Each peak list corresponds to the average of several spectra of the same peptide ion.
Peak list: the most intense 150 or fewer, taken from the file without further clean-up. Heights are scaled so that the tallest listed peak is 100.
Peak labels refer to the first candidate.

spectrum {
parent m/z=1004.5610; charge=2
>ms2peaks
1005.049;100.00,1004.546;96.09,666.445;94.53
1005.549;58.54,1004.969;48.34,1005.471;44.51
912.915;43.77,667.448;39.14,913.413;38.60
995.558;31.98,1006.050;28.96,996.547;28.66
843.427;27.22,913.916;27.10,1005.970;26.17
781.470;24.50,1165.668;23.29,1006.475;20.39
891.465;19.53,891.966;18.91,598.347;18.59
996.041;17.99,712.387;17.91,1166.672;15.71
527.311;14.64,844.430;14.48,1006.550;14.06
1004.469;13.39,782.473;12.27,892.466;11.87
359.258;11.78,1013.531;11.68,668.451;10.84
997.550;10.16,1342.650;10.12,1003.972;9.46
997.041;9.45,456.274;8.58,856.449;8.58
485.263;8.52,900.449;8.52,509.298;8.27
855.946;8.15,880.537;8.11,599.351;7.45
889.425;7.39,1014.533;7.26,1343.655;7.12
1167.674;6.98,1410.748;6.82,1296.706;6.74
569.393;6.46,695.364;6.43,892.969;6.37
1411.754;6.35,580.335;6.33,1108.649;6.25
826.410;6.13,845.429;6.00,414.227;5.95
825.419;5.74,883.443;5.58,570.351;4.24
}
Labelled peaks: y3 +LVK (359.26), y5 +PI (569.39), y6 +P (666.45), y7 +D (781.47), y8 +V (880.54), y9 +D (995.56), y10 +I (1108.65), y11 +G (1165.67), y12 +M (1296.71), y13 +N (1410.75), y17^2 (855.95), y18^2 +A (891.47), b5 (456.27), b6 +A (527.31), b7 +A (598.35), b8 +N (712.39), b9 +M (843.43), b10 +G (900.45), b11 +I (1013.53), b14 +DVD (1342.65), b6-H2O (509.30), b7-H2O (580.34), b8-NH3 (695.36), b9-H2O (825.42), a7 (570.35), precursor-NH3^2 (996.04), precursor^2 (1004.55), b7+i (599.35), y6+i (667.45), y6+2i (668.45), y7+i (782.47), b9+i (844.43), b9+2i (845.43), y17^2+i (856.45), y18^2+i (891.97), y18^2+2i (892.47), y18^2+3i (892.97), precursor-NH3^2+i (996.55), precursor-NH3^2+2i (997.04), precursor-NH3^2+3i (997.55), precursor^2+i (1005.05), precursor^2+2i (1005.55), precursor^2+3i (1006.05), b11+i (1014.53), y11+i (1166.67), y11+2i (1167.67), b14+i (1343.66), y13+i (1411.75)
Top hit: IIAGTAANMGIDVDPPILVK - firm, 99%
Mods: none
Chemical formula: C90H154N22O27S
Calculated mass: 2007.1074 Da
Share of listed intensity explained: 74%

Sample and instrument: The sample material stems from Zea mays. For these spectra the fragmentation method was CID.